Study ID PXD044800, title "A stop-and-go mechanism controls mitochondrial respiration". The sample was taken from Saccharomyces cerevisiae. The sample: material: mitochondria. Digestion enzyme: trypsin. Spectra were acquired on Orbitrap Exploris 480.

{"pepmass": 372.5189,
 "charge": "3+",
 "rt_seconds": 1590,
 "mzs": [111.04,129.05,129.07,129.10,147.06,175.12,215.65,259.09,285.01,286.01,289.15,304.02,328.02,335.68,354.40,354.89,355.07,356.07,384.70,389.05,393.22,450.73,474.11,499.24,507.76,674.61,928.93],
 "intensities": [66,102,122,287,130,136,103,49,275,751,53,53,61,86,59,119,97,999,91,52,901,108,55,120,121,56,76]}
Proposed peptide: TNDPEEVRR (confident, 99%)
Elemental formula: C44H74N16O18 | Calculated mass: 1114.5367 Da | Backbone bonds with an ion: 5 of 8 | From protein: Required for respiratory growth protein 1, mitochondrial (RRG1, Q12167) | Residues: 112-120 | Neutral mass: 1114.535 Da
Ion assignments: y1 +R (175.12), y3 2+ +VR (215.65), y6 2+ +PEE (393.22), y7 2+ +D (450.73), y8 2+ +N (507.76), y5-H2O 2+ (335.68), y6-NH3 2+ (384.70), y8-NH3 2+ (499.24)